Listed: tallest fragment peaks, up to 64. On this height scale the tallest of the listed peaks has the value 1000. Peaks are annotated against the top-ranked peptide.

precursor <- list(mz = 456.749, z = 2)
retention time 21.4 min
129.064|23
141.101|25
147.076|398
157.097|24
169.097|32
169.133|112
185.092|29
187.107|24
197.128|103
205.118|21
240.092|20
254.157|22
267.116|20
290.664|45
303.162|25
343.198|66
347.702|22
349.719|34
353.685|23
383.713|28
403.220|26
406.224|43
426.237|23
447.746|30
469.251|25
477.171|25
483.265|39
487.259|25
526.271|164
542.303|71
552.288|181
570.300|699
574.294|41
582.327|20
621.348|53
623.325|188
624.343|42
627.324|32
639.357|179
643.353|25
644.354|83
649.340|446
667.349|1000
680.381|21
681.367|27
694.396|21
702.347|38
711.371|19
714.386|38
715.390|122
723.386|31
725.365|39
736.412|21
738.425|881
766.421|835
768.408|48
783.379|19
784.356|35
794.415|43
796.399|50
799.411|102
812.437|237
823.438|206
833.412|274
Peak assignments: y2 +GA 147.076, y4 +PV 343.198, b2 +SP 185.092, b5 +RAG 469.251, b6 +T 570.300, b7 +P 667.349, b8 +V 766.421, b8^2 383.713, b9 +G 823.438, y2-H2O 129.064, y5-H2O 426.237, y8-NH3 711.371, b6-H2O 552.288, b7-H2O 649.340, b9-H2O^2 403.220, a2 157.097, a6 542.303, a7 639.357, a8 738.425, p-H2O^2 447.746, internal PV-CO 169.133, internal PV 197.128, internal PRAGT 483.265
First choice: SPRAGTPVGA (confidence 0.99)
Theoretical neutral mass: 911.4825 Da | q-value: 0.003 | Source protein: Protein polybromo-1 (PBRM1, Q86U86) | Position in protein: 1453-1462 | Precursor neutral mass: 911.483 Da

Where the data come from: Organism: Homo sapiens. Conditions of this sample: strain: C1R.B*07:02; material: B-lymphoblastoid cells; genotype: transfected with HLA-B*07:02; treatment: uninfected; extract: HLA class I peptides immunopurified with W6/32 antibody; fraction: pool 5. The analysis was done without digesting the sample with a protease. Note that the instrument was Q Exactive.